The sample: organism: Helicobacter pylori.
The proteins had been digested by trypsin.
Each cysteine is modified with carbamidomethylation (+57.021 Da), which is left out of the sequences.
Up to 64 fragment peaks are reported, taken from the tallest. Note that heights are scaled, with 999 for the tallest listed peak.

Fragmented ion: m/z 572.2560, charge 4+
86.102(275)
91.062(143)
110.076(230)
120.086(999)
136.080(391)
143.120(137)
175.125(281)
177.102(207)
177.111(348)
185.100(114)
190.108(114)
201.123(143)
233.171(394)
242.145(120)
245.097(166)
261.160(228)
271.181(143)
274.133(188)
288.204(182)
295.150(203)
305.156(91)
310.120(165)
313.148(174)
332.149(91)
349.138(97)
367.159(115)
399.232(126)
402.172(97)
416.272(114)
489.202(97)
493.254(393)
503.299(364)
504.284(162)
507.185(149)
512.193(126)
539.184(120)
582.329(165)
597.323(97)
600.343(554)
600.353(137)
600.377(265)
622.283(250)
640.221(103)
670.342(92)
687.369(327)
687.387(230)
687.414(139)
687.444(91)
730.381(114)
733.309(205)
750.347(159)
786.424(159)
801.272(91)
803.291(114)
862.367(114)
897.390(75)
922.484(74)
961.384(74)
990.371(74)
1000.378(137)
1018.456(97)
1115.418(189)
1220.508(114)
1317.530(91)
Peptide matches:
  GFDGSFSDGHNDTYVSPSQIR (high, 90%)
PTMs: none
Molecular formula: C98H140N28O36
Precursor mass error: -1.6 ppm
Backbone bonds with an ion: 7 of 20
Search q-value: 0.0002
Order not fixed by the main ion series: G1-Y14
Fragment assignments: y5 = 600.343, imm(Y) = 136.080, y4 = 503.299, y1 = 175.125, y6 = 687.387, a2 = 177.102, y2 = 288.204, int. PSQ = 313.148, int. DGH = 310.120, y5-H2O = 582.329, y7 = 786.424, y2-NH3 = 271.181, y3-NH3 = 399.232, y3 = 416.272, y6-NH3 = 670.342